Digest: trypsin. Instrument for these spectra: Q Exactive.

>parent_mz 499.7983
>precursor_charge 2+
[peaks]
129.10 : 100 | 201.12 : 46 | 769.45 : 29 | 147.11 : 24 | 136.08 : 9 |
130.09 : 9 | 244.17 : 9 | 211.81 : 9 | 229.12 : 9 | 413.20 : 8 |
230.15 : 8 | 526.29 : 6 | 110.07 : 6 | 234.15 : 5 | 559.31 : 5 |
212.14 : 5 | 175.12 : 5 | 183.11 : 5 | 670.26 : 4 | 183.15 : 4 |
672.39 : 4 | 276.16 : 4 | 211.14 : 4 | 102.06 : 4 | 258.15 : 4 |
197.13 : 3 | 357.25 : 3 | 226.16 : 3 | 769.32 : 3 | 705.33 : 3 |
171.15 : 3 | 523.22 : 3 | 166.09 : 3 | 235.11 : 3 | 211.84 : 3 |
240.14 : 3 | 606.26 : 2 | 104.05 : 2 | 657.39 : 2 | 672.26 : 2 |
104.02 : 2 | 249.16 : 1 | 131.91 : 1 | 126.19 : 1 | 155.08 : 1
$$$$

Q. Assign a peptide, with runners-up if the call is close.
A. TKPISDLPK
Confidence: confident
Close rivals: none in contention

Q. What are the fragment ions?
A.
- y1-18, 129.10
- y7, 769.45
- y1, 147.11
- y1-17, 130.09
- y2, 244.17
- internal PISD, 413.20
- b2, 230.15
- internal PISDL, 526.29
- y5, 559.31
- b2-18, 212.14
- y6, 672.39
- y3, 357.25
- y2-18, 226.16

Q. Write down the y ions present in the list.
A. y1, y2, y3, y5, y6 and y7.

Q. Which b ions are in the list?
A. b2.

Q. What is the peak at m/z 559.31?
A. m/z 559.31: y5, the last 5 residues (SDLPK), charge 1+.

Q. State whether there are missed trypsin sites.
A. No.